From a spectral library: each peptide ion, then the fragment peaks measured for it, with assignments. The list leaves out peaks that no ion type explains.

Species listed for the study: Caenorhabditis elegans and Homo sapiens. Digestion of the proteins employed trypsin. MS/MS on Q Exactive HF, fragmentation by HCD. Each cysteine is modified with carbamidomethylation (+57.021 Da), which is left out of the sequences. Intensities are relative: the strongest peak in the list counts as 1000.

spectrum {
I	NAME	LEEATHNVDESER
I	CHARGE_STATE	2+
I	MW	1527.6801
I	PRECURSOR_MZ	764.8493
x 110.0717, RelativeIntensity 352, annotation immonium H; x 112.0873, RelativeIntensity 44, annotation immonium R-NH3; x 158.0921, RelativeIntensity 74, annotation y1-NH3; x 175.1191, RelativeIntensity 492, annotation y1
x 201.0865, RelativeIntensity 57, annotation internal-EA; x 215.1391, RelativeIntensity 569, annotation a2; x 231.0988, RelativeIntensity 39, annotation internal-EE-CO; x 239.1137, RelativeIntensity 148, annotation internal-TH
x 243.1340, RelativeIntensity 840, annotation b2; x 252.1085, RelativeIntensity 97, annotation internal-HN; x 259.0922, RelativeIntensity 69, annotation internal-EE; x 284.1243, RelativeIntensity 80, annotation internal-EAT-H2O
x 302.1364, RelativeIntensity 39, annotation internal-EAT; x 304.1609, RelativeIntensity 72, annotation y2; x 310.1497, RelativeIntensity 50, annotation internal-ATH; x 312.1190, RelativeIntensity 60, annotation internal-EEA-H2O
x 330.1308, RelativeIntensity 119, annotation internal-EEA; x 351.1777, RelativeIntensity 41, annotation internal-HNV; x 353.1580, RelativeIntensity 38, annotation internal-THN; x 372.1762, RelativeIntensity 383, annotation b3
x 391.1938, RelativeIntensity 304, annotation y3; x 443.2141, RelativeIntensity 95, annotation b4; x 484.7094, RelativeIntensity 59, annotation y8-NH3^2+; x 493.2203, RelativeIntensity 750, annotation y8^2+
x 502.2242, RelativeIntensity 68, annotation y4-H2O; x 520.2352, RelativeIntensity 538, annotation y4; x 543.7457, RelativeIntensity 249, annotation y9^2+; x 579.2625, RelativeIntensity 226, annotation y10^2+
x 634.7775, RelativeIntensity 348, annotation y11-H2O^2+; x 635.2621, RelativeIntensity 377, annotation y5; x 643.7846, RelativeIntensity 394, annotation y11^2+; x 653.3243, RelativeIntensity 132, annotation a6
x 663.3072, RelativeIntensity 57, annotation b6-H2O; x 681.3153, RelativeIntensity 98, annotation b6; x 699.2980, RelativeIntensity 112, annotation y12-H2O^2+; x 708.3058, RelativeIntensity 269, annotation y12^2+
x 734.3325, RelativeIntensity 398, annotation y6; x 755.8399, RelativeIntensity 226, annotation precursor-H2O^2+; x 795.3642, RelativeIntensity 102, annotation b7; x 831.3482, RelativeIntensity 101, annotation y7-NH3
x 848.3741, RelativeIntensity 1000, annotation y7; x 894.4335, RelativeIntensity 67, annotation b8; x 968.4029, RelativeIntensity 60, annotation y8-NH3; x 985.4340, RelativeIntensity 852, annotation y8
x 1009.4546, RelativeIntensity 107, annotation b9; x 1086.4846, RelativeIntensity 490, annotation y9; x 1157.5112, RelativeIntensity 238, annotation y10; x 1268.5596, RelativeIntensity 70, annotation y11-H2O
x 1286.5651, RelativeIntensity 230, annotation y11
}
Reliability: 0.99

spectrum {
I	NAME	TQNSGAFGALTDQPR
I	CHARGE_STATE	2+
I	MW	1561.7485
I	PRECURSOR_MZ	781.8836
x 120.0810, RelativeIntensity 229, annotation immonium F; x 175.1192, RelativeIntensity 281, annotation y1; x 202.0828, RelativeIntensity 243, annotation internal-NS; x 212.1030, RelativeIntensity 208, annotation b2-H2O
x 213.0871, RelativeIntensity 137, annotation b2-NH3; x 230.1136, RelativeIntensity 1000, annotation b2; x 242.1501, RelativeIntensity 94, annotation internal-GAL; x 244.0932, RelativeIntensity 87, annotation internal-DQ
x 255.1448, RelativeIntensity 102, annotation y2-NH3; x 259.1046, RelativeIntensity 136, annotation internal-NSG; x 272.1725, RelativeIntensity 298, annotation y2; x 330.1418, RelativeIntensity 164, annotation internal-QNS
x 344.1568, RelativeIntensity 180, annotation b3; x 400.2302, RelativeIntensity 650, annotation y3; x 413.1792, RelativeIntensity 93, annotation b4-H2O; x 515.2603, RelativeIntensity 121, annotation y4
x 529.7708, RelativeIntensity 125, annotation y10-NH3^2+; x 616.3059, RelativeIntensity 301, annotation y5; x 729.3925, RelativeIntensity 300, annotation y6; x 800.4307, RelativeIntensity 176, annotation y7
x 857.4479, RelativeIntensity 874, annotation y8; x 1004.5143, RelativeIntensity 763, annotation y9; x 1075.5559, RelativeIntensity 271, annotation y10; x 1132.5753, RelativeIntensity 512, annotation y11
x 1219.6075, RelativeIntensity 394, annotation y12; x 1316.6232, RelativeIntensity 114, annotation y13-NH3; x 1333.6516, RelativeIntensity 644, annotation y13
}
Reliability: 0.99

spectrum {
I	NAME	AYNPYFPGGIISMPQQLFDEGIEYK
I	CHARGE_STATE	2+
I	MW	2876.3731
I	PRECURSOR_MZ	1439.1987
x 207.1131, RelativeIntensity 121, annotation a2; x 212.1032, RelativeIntensity 205, annotation internal-NP; x 226.1188, RelativeIntensity 79, annotation internal-PQ; x 233.1285, RelativeIntensity 401, annotation internal-PY-CO
x 235.1073, RelativeIntensity 161, annotation b2; x 261.1235, RelativeIntensity 512, annotation internal-PY; x 278.1132, RelativeIntensity 109, annotation internal-YN; x 310.1763, RelativeIntensity 152, annotation y2
x 325.1879, RelativeIntensity 318, annotation internal-PGGI; x 349.1501, RelativeIntensity 320, annotation b3; x 354.1779, RelativeIntensity 154, annotation internal-PQQ; x 375.1663, RelativeIntensity 222, annotation internal-YNP
x 408.1924, RelativeIntensity 331, annotation internal-PYF; x 421.2090, RelativeIntensity 98, annotation y3-H2O; x 438.2716, RelativeIntensity 238, annotation internal-PGGII; x 439.2148, RelativeIntensity 69, annotation y3
x 446.2044, RelativeIntensity 189, annotation b4; x 467.2612, RelativeIntensity 112, annotation internal-PQQL; x 522.2357, RelativeIntensity 88, annotation internal-NPYF; x 592.2399, RelativeIntensity 166, annotation b5-NH3
x 609.3217, RelativeIntensity 132, annotation y5; x 729.3566, RelativeIntensity 157, annotation internal-PQQLFD; x 738.3678, RelativeIntensity 232, annotation y6; x 739.3053, RelativeIntensity 268, annotation b6-NH3
x 756.3362, RelativeIntensity 197, annotation b6; x 853.3942, RelativeIntensity 180, annotation b7; x 1000.4684, RelativeIntensity 214, annotation y8; x 1061.5253, RelativeIntensity 69, annotation y19^2+
x 1113.5472, RelativeIntensity 140, annotation y9; x 1241.6129, RelativeIntensity 69, annotation y10; x 1449.7153, RelativeIntensity 69, annotation y12-NH3; x 1466.7178, RelativeIntensity 1000, annotation y12
x 1597.7620, RelativeIntensity 157, annotation y13; x 1684.7941, RelativeIntensity 343, annotation y14; x 1797.8787, RelativeIntensity 203, annotation y15; x 2025.0070, RelativeIntensity 83, annotation b18
x 2104.0435, RelativeIntensity 71, annotation y19-H2O; x 2122.0261, RelativeIntensity 792, annotation y19
}
Reliability: 0.99

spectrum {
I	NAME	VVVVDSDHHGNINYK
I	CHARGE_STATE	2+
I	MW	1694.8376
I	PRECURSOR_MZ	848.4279
x 129.1027, RelativeIntensity 359, annotation y1-H2O; x 130.0863, RelativeIntensity 174, annotation y1-NH3; x 136.0756, RelativeIntensity 103, annotation immonium Y; x 147.1127, RelativeIntensity 371, annotation y1
x 171.1493, RelativeIntensity 683, annotation a2; x 199.1441, RelativeIntensity 1000, annotation b2; x 228.1345, RelativeIntensity 90, annotation internal-NI; x 298.2118, RelativeIntensity 371, annotation b3
x 310.1772, RelativeIntensity 127, annotation y2; x 314.1725, RelativeIntensity 128, annotation internal-VVD; x 342.1775, RelativeIntensity 74, annotation internal-NIN; x 424.2176, RelativeIntensity 126, annotation y3
x 699.8173, RelativeIntensity 75, annotation y12^2+; x 708.3619, RelativeIntensity 170, annotation y6; x 749.3616, RelativeIntensity 175, annotation y13^2+; x 845.4213, RelativeIntensity 102, annotation y7
x 1184.5437, RelativeIntensity 103, annotation y10; x 1299.5643, RelativeIntensity 138, annotation y11; x 1386.6899, RelativeIntensity 77, annotation b13; x 1398.6482, RelativeIntensity 85, annotation y12
x 1497.7107, RelativeIntensity 76, annotation y13
}
Reliability: 0.99